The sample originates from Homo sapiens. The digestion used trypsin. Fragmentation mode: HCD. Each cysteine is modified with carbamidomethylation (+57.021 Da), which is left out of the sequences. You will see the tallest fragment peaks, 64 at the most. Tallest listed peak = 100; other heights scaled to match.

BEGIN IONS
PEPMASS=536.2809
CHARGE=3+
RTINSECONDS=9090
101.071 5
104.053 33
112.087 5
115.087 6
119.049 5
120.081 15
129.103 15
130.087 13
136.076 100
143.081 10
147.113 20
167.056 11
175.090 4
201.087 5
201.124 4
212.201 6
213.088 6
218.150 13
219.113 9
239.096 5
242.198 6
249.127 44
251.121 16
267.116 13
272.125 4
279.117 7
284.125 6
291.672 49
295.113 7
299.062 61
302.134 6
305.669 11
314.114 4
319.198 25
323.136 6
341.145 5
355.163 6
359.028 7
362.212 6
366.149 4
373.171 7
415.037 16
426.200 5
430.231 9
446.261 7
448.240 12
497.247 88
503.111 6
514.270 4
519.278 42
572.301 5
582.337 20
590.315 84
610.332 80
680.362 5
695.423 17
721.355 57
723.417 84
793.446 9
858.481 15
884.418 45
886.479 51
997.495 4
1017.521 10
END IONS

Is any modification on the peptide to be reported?
Modified: yes (cyclisation to pyroglutamate on the N-terminus).

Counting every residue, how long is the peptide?
Residues: 14.

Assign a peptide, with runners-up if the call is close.
(-17.03)-QTQRILYMAAETAK (confidence 0.99)

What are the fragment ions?
y1+ at 147.113, y2+ at 218.150, y3+ at 319.198, y4+ at 448.240, y5+ at 519.278, y6+ at 590.315, y7+ at 721.355, y8+ at 884.418, y9+ at 997.495, b2+ at 213.088, b3+ at 341.145, b4+ at 497.247, b4++ at 249.127, b5+ at 610.332, b5++ at 305.669, b6+ at 723.417, b6++ at 362.212, b7+ at 886.479, b8+ at 1017.521, y1-H2O+ at 129.103, y1-NH3+ at 130.087, y2-NH3+ at 201.124, y4-H2O+ at 430.231, y6-H2O+ at 572.301, b3-H2O+ at 323.136, a5+ at 582.337, a6+ at 695.423, a7+ at 858.481, int. AA-CO at 115.087, int. AA at 143.081, int. AE at 201.087, int. YM-CO at 267.116, int. AAE at 272.125, int. AET-H2O at 284.125, int. YM at 295.113, int. AET at 302.134, int. YMA at 366.149, int. AAET at 373.171, imm. Q at 101.071, imm. M at 104.053, imm. R-NH3 at 112.087, imm. Y at 136.076